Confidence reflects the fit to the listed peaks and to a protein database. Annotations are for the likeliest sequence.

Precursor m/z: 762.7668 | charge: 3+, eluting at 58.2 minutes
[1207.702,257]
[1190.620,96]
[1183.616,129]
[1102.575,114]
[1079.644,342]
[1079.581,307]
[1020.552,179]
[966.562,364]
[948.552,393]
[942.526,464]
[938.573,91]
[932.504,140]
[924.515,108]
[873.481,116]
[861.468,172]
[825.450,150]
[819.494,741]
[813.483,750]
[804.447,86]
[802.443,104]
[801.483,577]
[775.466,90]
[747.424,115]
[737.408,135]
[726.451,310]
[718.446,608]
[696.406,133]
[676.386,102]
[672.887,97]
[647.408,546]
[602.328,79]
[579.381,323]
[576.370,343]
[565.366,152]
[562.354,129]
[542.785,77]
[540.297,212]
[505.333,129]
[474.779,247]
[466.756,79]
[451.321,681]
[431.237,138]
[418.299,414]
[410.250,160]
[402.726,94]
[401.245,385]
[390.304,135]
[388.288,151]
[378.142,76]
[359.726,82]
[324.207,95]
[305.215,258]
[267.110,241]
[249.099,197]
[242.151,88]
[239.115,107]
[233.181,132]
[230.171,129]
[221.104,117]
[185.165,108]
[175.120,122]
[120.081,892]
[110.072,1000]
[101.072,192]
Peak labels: 451.32 (y1 +K[TMTpro]); 579.38 (y2 +Q); 726.45 (y3 +F); 813.48 (y4 +S); 942.53 (y5 +E); 1079.58 (y6 +H); 540.30 (y6(2+)); 418.30 (b1 +[TMTpro]-I); 505.33 (b2 +S); 576.37 (b3 +A); 647.41 (b4 +A); 718.45 (b5 +A); 819.49 (b6 +T); 966.56 (b7 +F); 1079.64 (b8 +I); 1207.70 (b9 +Q); 672.89 (b10(2+) +H); 737.41 (b11(2+) +E); 562.35 (y2-NH3); 924.52 (y5-H2O); 1190.62 (y7-NH3); 801.48 (b6-H2O); 948.55 (b7-H2O); 390.30 (a1); 938.57 (a7); 239.12 (int HE-CO); 242.15 (int IQ); 249.10 (int HE-H2O); 267.11 (int HE); 101.07 (Imm-Q); 110.07 (Imm-H); 120.08 (Imm-F); 305.22 (whole tag)
Call: [TMTpro]-ISAAATFIQHESFQK[TMTpro] (0.99)
Mods: a TMTpro tag on the N-terminus and a TMTpro tag on K15; Molecular formula: C92[13C]14H166N22[15N]4O29; Calculated monoisotopic mass: 2285.2665 Da; Precursor error: +5.3 ppm; Bonds covered: 14 of 14; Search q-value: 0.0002; Source protein: Plakophilin-2 (Pkp2, Q9CQ73); Protein positions: 328-342; Measured neutral mass: 2285.279 Da
Likely interfering peptide: [TMTpro]-LEEAGGATSVQIEMNK[TMTpro] [z=3] - 565.37 (y2); 676.39 (b3); 696.41 (y3); 747.42 (b4); 804.45 (b5); 825.45 (y4); 861.47 (b6); 932.50 (b7)

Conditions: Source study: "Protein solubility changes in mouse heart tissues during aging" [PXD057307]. Sampled organism(s): Mus musculus. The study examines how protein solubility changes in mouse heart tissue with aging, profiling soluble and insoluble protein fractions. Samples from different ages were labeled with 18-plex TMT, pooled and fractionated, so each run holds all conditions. Sample conditions: material: heart tissue; fraction: 31. Digested with trypsin. Instrument: Q Exactive HF (fragmentation by HCD).